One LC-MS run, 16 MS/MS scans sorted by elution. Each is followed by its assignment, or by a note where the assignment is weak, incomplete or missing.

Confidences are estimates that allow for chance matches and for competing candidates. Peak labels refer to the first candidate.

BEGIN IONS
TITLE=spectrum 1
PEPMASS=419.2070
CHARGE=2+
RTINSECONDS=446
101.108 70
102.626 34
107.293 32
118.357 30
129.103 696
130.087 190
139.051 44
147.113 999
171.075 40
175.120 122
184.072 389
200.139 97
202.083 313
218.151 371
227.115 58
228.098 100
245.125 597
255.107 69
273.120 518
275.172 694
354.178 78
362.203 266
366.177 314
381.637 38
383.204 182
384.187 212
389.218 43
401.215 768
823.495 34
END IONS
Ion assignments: none
ID: not identified
Precursor neutral mass: 836.399 Da

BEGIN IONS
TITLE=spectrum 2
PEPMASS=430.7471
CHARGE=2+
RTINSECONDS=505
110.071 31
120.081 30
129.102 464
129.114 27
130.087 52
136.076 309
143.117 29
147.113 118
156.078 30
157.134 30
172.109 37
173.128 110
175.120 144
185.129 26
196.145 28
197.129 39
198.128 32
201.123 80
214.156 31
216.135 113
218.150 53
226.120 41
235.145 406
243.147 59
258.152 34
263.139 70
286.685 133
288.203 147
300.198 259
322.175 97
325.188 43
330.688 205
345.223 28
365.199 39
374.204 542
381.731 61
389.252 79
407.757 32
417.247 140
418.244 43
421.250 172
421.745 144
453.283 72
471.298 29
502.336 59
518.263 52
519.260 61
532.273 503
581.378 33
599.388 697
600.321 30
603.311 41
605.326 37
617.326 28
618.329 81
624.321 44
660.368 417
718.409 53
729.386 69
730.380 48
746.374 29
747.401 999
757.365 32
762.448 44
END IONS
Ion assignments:
ion	m/z
y1 +R	175.120
y2 +L	288.203
y3 +E	417.247
y4 +D	532.273
y5 +K	660.368
y5++	330.688
y6 +S	747.401
y6++	374.204
b2 +IS	201.123
y5-NH3++	322.175
y6-H2O	729.386
y6-NH3	730.380
y6-H2O++	365.199
a2	173.128
precursor-H2O++	421.745
internal SK	216.135
Imm-R	129.114
ID: ISKDELR - high, 95%
PTMs: none; Intensity explained: 48%; Source protein: 2-phosphoglycerate kinase (pgk2, Q6LXC1); Precursor neutral mass: 859.480 Da

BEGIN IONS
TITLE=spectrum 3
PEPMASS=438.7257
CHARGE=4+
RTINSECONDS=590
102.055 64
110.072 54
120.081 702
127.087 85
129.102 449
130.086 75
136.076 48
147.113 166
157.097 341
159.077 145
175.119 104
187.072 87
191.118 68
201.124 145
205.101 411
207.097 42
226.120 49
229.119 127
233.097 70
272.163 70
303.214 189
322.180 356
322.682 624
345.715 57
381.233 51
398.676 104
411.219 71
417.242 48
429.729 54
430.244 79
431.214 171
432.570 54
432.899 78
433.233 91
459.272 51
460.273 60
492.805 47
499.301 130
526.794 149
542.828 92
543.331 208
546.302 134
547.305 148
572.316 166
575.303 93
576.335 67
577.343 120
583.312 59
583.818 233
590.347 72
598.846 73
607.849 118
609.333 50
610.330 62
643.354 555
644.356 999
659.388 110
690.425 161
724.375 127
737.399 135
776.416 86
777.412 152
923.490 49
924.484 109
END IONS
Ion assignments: none
ID: not identified
Precursor neutral mass: 1750.874 Da

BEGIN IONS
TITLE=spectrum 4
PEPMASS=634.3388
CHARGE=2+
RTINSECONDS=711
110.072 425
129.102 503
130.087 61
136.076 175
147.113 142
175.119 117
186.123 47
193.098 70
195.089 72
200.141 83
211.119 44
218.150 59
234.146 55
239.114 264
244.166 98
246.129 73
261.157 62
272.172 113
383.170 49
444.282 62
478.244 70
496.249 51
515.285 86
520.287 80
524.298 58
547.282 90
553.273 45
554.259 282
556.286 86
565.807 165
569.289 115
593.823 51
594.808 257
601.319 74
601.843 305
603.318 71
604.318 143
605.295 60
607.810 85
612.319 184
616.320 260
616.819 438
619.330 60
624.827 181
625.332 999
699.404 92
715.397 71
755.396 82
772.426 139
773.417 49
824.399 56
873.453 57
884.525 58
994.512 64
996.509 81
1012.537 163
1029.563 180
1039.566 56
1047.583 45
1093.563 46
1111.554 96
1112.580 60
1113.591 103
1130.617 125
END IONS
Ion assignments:
ion	m/z
y1 +K	147.113
y2 +S	234.146
y4 +PI	444.282
y7 +SPA	699.404
y9 +GK	884.525
y10 +Y	1047.583
y10++	524.298
b8	824.399
y1-H2O	129.102
y1-NH3	130.087
y10-H2O	1029.563
y10-H2O++	515.285
a2	193.098
precursor-H2O++	625.332
Imm-Y	136.076
ID: GYYGKSPAPISK - high, 85%
PTMs: none; Intensity explained: 31%; Source protein: Pyruvate carboxylase subunit B (pycB, Q6M0D1); Precursor neutral mass: 1266.663 Da

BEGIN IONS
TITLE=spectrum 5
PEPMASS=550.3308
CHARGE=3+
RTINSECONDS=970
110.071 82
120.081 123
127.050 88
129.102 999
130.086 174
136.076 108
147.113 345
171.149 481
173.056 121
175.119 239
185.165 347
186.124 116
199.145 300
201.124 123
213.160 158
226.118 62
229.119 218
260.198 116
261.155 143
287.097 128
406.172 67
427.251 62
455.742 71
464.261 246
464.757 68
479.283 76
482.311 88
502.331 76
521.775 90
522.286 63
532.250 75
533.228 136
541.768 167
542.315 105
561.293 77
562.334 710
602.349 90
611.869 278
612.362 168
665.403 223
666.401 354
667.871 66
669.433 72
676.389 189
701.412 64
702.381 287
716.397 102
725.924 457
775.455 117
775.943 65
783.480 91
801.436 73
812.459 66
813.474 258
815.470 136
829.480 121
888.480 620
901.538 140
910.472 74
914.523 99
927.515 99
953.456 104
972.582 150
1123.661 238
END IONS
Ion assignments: none
ID: no peptide assigned
Precursor neutral mass: 1647.971 Da

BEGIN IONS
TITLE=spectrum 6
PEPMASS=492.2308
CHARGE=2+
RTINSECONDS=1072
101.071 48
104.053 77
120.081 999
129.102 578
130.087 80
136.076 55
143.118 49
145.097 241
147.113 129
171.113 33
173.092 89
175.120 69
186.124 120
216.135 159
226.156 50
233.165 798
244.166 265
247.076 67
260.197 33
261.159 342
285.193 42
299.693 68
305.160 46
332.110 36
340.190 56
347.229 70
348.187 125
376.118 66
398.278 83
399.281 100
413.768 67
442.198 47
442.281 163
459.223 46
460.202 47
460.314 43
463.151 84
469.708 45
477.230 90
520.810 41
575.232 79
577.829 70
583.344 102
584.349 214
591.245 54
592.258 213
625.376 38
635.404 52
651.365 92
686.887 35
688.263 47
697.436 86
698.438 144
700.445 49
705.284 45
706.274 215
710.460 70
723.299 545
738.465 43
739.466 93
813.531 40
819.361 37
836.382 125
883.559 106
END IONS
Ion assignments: none
ID: no reliable match
Precursor neutral mass: 982.447 Da

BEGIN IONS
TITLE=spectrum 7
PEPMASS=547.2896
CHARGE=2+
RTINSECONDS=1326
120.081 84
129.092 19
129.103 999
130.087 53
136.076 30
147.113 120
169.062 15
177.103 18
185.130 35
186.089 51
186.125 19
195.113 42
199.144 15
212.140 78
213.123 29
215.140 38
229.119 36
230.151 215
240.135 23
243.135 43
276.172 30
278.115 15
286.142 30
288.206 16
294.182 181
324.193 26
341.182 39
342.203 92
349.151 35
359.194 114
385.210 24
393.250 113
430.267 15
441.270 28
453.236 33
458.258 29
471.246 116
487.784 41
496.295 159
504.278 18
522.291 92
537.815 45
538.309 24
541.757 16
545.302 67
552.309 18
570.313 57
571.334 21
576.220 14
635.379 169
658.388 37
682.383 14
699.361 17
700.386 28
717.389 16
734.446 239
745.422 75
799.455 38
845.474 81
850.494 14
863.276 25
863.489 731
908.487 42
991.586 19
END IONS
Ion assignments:
ion	m/z
y2 +IR	288.206
y5 +GAE	545.302
y6 +L	658.388
y7 +S	745.422
y8 +Y	908.487
b2 +AN	186.089
b3 +Y	349.151
b2-NH3	169.062
Imm-Y	136.076
ID: ANYSLGAEIR - moderate, 75%
Precursor neutral mass: 1092.565 Da
Probable second peptide in the scan: TKEVLEVFK/2 at m/z 546.82, with y1 147.113, b2 230.151, y2 294.182, b3 359.194, y3 393.250, y4 522.291, y5 635.379, b6 700.386, y6 734.446, b7 799.455, y7 863.489, y8 991.586

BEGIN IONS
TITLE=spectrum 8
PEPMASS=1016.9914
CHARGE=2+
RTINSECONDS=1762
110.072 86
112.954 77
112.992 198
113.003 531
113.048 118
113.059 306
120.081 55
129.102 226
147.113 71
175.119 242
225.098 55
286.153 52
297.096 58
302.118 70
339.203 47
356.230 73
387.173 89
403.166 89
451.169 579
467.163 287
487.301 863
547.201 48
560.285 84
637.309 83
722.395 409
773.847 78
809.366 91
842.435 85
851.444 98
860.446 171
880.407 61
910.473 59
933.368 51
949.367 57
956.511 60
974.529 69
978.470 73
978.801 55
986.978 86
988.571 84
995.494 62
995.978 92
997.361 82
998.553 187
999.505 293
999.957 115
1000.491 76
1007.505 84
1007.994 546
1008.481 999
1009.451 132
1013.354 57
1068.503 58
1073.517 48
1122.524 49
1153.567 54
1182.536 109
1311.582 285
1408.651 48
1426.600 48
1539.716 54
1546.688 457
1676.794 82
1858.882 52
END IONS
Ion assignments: none
ID: unassigned
Precursor neutral mass: 2031.968 Da

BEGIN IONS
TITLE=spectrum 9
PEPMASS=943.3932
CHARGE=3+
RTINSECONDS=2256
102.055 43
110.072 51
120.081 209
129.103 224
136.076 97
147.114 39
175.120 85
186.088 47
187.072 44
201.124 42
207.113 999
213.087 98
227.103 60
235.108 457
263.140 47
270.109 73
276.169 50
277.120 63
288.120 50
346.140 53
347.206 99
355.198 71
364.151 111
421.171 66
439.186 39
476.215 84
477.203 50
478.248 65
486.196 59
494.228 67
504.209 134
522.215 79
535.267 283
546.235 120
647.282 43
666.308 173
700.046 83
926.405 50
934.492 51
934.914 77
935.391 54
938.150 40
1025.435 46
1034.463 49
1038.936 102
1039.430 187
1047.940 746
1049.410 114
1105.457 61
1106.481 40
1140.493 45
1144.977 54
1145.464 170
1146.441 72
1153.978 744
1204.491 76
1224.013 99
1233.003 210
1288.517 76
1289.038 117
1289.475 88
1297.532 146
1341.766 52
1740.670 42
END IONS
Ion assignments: none
ID: no reliable match
Precursor neutral mass: 2827.158 Da

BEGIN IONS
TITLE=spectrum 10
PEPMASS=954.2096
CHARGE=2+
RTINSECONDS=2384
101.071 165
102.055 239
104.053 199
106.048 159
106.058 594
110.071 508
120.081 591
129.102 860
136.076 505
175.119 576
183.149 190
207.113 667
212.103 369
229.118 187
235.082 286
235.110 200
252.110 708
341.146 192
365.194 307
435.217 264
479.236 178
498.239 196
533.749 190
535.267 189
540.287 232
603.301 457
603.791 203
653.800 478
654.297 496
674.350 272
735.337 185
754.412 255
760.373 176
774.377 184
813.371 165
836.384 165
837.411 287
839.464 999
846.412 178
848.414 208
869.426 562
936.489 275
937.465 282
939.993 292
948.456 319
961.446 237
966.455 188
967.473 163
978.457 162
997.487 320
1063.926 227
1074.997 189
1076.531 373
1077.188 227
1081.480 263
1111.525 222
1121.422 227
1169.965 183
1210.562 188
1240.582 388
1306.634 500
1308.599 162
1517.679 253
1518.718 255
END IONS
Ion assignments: none
ID: unknown
Precursor neutral mass: 1906.405 Da

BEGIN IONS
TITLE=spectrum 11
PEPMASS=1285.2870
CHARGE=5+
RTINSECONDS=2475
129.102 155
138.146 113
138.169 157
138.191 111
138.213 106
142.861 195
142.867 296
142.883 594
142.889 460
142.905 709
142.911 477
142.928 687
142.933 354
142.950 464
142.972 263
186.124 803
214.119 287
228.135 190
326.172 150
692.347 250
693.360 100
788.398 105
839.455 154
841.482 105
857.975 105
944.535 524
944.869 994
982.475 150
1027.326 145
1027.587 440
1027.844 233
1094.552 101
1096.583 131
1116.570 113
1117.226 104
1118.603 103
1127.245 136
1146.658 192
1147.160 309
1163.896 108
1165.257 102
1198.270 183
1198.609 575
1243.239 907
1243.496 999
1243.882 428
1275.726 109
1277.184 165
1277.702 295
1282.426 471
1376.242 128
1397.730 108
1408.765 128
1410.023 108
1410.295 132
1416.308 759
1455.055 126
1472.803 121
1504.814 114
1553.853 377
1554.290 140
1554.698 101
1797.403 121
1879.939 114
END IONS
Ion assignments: none
ID: not identified
Precursor neutral mass: 6421.399 Da

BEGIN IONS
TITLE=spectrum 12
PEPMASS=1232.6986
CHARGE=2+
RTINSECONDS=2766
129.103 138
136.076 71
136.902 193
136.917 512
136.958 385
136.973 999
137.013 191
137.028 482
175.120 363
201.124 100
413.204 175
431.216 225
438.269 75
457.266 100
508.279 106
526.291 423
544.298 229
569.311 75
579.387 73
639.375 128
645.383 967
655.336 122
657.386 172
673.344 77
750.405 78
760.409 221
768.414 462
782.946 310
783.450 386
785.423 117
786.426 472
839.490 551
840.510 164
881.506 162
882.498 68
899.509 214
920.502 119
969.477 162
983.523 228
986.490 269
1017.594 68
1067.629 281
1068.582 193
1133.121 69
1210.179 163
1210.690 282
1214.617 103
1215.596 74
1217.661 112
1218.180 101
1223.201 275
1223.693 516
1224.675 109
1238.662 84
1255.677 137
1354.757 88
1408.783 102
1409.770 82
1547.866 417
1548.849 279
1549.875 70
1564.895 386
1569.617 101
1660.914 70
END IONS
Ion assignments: none
ID: no confident match
Precursor neutral mass: 2463.383 Da

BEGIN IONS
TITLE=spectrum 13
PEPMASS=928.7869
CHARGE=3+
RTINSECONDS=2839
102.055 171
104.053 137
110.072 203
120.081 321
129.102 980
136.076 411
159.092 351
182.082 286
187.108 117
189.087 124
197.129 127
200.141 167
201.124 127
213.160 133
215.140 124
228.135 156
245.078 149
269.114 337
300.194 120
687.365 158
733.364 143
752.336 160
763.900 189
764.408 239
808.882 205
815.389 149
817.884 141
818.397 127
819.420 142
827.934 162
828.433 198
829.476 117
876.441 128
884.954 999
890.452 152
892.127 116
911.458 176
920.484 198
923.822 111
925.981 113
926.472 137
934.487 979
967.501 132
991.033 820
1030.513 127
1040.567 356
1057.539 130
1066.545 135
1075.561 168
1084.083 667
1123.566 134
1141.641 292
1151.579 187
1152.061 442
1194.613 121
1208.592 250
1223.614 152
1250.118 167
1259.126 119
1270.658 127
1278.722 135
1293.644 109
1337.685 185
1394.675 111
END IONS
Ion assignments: none
ID: unidentified
Precursor neutral mass: 2783.339 Da

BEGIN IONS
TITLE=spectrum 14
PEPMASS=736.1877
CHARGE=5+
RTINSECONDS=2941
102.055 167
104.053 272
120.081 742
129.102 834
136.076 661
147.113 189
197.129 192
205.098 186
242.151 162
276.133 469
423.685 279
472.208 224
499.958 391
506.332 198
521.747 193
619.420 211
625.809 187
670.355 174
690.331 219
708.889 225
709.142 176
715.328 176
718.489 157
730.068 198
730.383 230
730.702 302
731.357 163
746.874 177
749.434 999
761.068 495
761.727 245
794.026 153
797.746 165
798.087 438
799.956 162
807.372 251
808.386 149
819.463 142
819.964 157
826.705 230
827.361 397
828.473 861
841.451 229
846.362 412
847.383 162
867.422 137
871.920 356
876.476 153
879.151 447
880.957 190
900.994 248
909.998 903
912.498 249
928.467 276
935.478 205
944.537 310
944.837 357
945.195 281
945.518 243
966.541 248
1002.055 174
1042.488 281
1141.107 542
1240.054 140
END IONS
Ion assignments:
ion	m/z
y6	807.372
y7 +K	935.478
y10++ +SEV	625.809
y11++ +E	690.331
y12++ +I	746.874
y14++ +SY	871.920
y15++ +I	928.467
y19++	1141.107
y19+++	761.068
y21+++ +IQ	841.451
y22+++ +I	879.151
b7	846.362
b7++	423.685
b8++ +P	472.208
b9 +V	1042.488
b9++	521.747
Imm-E	102.055
Imm-M	104.053
Imm-F	120.081
Imm-Y	136.076
ID: MEKNDIDPVIIQPSKIISYIESEVKFEQNNR - high, 90%
PTMs: none; Intensity explained: 35%; Source protein: Tetrahydromethanopterin:alpha-L-glutamate ligase (mptN, Q6LZC7); Precursor neutral mass: 3675.902 Da

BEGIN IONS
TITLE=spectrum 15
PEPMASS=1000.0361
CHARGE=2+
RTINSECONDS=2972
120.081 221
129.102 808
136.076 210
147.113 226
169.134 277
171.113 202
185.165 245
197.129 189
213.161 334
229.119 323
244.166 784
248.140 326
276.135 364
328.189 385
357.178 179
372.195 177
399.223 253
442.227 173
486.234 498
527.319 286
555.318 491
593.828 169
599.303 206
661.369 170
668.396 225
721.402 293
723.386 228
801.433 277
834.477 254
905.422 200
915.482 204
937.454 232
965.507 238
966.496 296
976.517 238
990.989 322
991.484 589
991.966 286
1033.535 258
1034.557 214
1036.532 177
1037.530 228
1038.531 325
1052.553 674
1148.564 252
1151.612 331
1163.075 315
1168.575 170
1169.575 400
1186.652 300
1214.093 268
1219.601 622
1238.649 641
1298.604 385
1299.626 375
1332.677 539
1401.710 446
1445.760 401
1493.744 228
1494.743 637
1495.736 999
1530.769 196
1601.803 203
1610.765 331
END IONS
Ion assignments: none
ID: none found
Precursor neutral mass: 1998.058 Da
Part of the spectrum fits: LDVAAEYSVSMLSTAMALK/2 at m/z 1000.51, with y1 147.113, b2 229.119, b3 328.189, b4 399.223, b6 599.303, y8 834.477, y10 1052.553, y11 1151.612, y12 1238.649, y13 1401.710

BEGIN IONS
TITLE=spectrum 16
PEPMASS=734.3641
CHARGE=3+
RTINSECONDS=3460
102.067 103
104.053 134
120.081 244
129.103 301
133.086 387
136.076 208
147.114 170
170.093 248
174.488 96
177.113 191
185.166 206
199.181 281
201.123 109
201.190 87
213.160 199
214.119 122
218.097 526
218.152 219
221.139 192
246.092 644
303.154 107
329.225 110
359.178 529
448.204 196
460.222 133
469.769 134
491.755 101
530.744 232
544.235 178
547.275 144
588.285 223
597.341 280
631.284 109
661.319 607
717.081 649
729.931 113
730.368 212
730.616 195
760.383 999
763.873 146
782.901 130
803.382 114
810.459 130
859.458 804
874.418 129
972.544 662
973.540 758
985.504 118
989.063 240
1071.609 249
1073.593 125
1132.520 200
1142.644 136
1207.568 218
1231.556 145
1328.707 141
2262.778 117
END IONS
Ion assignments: none
ID: unassigned
Precursor neutral mass: 2200.070 Da
Part of the spectrum fits: NMITGASQADAAVLVVNVDDAK/3 at m/z 734.71, with y1 147.114, y2 218.152, b2 246.092, y4 448.204, b4 460.222, y5 547.275, b6 588.285, y6 661.319, y7 760.383, y8 859.458, y10 1071.609, y11 1142.644, y13 1328.707

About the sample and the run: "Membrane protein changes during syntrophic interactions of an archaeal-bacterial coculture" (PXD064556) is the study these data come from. Species listed for the study: Nitratidesulfovibrio vulgaris str. Hildenborough and Methanococcus maripaludis S2. Recorded for this sample: treatment: monoculture; material: whole cells; medium: CCMA medium, anaerobic, 37 °C; time: stationary phase. Enzyme: trypsin. Note that the data were acquired on Orbitrap Exploris 480 with HCD fragmentation.